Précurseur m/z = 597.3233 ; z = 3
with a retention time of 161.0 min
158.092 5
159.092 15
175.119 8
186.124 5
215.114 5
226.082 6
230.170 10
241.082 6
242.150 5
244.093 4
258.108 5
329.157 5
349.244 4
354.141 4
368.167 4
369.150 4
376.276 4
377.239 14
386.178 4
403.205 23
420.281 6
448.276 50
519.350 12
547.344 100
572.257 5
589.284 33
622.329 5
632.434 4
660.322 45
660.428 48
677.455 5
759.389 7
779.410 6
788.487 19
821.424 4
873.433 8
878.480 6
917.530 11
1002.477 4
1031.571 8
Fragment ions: y1 +R 175.119 | y4 +GNG 403.205 | y5 +W 589.284 | y6 +A 660.322 | y7 +V 759.389 | y8 +N 873.433 | y9 +E 1002.477 | b1 +[TMT6plex]-F 377.239 | b2 +A 448.276 | b3 +V 547.344 | b4 +L 660.428 | b5 +Q 788.487 | b6 +E 917.530 | b7 +N 1031.571 | y1-NH3 158.092 | y2-NH3 215.114 | y3-NH3 329.157 | y4-NH3 386.178 | y5-NH3 572.257 | a1 349.244 | a2 420.281 | a3 519.350 | a4 632.434 | int. EN-H2O 226.082 | int. LQ 242.150 | int. EN 244.093 | int. QE 258.108 | immonium W 159.092 | intact tag 230.170
Top hit: [TMT6plex]-FAVLQENVAWGNGR - 99%
Mods: a TMT 6/10/11-plex tag on the N-terminus
Chemical formula: C78[13C]4H125N22[15N]O22
Theoretical neutral mass: 1788.9474 Da
Mass error: +0.4 ppm
Share of listed intensity explained: 90%
Cleavages seen: 11 of 13
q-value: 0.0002
Species: Homo sapiens
Neutral mass: 1788.948 Da
Order not fixed by the main ion series: G11-G13

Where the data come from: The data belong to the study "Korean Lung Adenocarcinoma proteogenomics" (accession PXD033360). Taxonomy: Homo sapiens. The sample: material: lung tissue; clinical group: never-smoker lung adenocarcinoma without EGFR or ALK alteration; extract: tryptic peptides, high-pH reversed-phase fraction, global proteome; fraction: 17. The sample was digested using trypsin. Instrument: Q Exactive, HCD.